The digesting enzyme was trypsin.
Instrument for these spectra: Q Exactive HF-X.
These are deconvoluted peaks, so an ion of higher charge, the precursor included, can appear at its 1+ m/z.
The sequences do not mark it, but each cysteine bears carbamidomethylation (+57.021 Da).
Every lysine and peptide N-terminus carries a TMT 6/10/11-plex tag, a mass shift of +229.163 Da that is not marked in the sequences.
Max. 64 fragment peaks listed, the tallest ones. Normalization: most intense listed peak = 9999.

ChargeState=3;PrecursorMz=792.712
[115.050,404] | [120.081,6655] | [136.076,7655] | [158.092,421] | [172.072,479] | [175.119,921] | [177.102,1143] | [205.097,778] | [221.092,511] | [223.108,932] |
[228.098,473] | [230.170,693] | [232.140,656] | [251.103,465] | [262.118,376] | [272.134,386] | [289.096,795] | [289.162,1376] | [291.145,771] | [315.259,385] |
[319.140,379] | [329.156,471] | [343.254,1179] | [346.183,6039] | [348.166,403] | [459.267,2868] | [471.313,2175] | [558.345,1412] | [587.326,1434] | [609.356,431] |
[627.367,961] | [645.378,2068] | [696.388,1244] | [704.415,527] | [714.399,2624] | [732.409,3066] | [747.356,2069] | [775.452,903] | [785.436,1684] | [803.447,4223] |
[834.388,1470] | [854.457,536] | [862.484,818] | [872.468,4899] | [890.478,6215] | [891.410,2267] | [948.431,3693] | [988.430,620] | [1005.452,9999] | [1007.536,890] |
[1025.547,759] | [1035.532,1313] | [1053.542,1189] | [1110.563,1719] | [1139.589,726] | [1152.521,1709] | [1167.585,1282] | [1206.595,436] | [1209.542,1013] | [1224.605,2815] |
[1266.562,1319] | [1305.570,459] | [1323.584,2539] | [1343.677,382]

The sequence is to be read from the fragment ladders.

The 3+ precursor ion, m/z 792.712, has neutral mass 2375.114 Da.

The y ladder begins at 19.018 (water plus a proton) and is read from the C-terminus:
y1 175.119: +156.101 = R
y2 232.140: +57.021 = G
y3 289.162: +57.022 = G
y4 346.183: +57.021 = G
y5 459.267: +113.084 = L/I
y6 587.326: +128.059 = Q
y7 747.356: +160.030 = C(+57.02)
y8 834.388: +87.032 = S
y9 891.410: +57.022 = G
y10 948.431: +57.021 = G
y11 1005.452: +57.021 = G
y12 1152.521: +147.069 = F
y13 1209.542: +57.021 = G
y14 1266.562: +57.020 = G
y15 1323.584: +57.022 = G
Last y ion to MH+: 1052.54 = a gap, not read here

b series, N-terminal end first, starting from the mass of a proton (1.007):
b1 343.254: +342.247 = L/I with the terminal +229.16
b2 471.313: +128.059 = Q
b3 558.345: +87.032 = S
b4 645.378: +87.033 = S
b5 732.409: +87.031 = S
b6 803.447: +71.038 = A
b7 890.478: +87.031 = S
b8 1053.542: +163.064 = Y
b9 1110.563: +57.021 = G
b10 1167.585: +57.022 = G
b11 1224.605: +57.020 = G

Match: LQSSSASYGGGFGGGSCQLGGGR, calculated mass 2375.113 Da. The steps do not tell L from I, so the letters chosen there are not shown by the ladders.

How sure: 0.99
Fragment matches:
m/z 1005.452: y11
m/z 136.076: Imm-Y
m/z 120.081: Imm-F
m/z 890.478: b7
m/z 346.183: y4
m/z 872.468: b7-18
m/z 803.447: b6
m/z 948.431: y10
m/z 732.409: b5
m/z 459.267: y5
m/z 1224.605: b11
m/z 714.399: b5-18
m/z 1323.584: y15
m/z 891.410: y9
m/z 471.313: b2
m/z 747.356: y7
m/z 645.378: b4
m/z 1110.563: b9
m/z 1152.521: y12
m/z 785.436: b6-18
m/z 834.388: y8
m/z 587.326: y6
m/z 558.345: b3
m/z 289.162: y3
m/z 1266.562: y14
m/z 1035.532: b8-18
m/z 1167.585: b10
m/z 1053.542: b8
m/z 343.254: b1
m/z 177.102: GF-28 internal
m/z 1209.542: y13
m/z 627.367: b4-18
m/z 223.108: SY-28 internal
m/z 175.119: y1
m/z 775.452: a6
m/z 862.484: a7
m/z 289.096: CQ internal
m/z 205.097: GF internal
m/z 1025.547: a8
m/z 1139.589: a10
m/z 230.170: whole tag
m/z 232.140: y2
m/z 988.430: y11-17
m/z 704.415: a5
m/z 221.092: YG internal
m/z 172.072: GGG internal
m/z 329.156: y4-17
m/z 251.103: SY internal
m/z 1305.570: y15-18
m/z 1206.595: b11-18
m/z 158.092: y1-17
m/z 115.050: GG internal
m/z 272.134: y3-17
m/z 315.259: a1
m/z 319.140: GGGF internal
m/z 262.118: GGF internal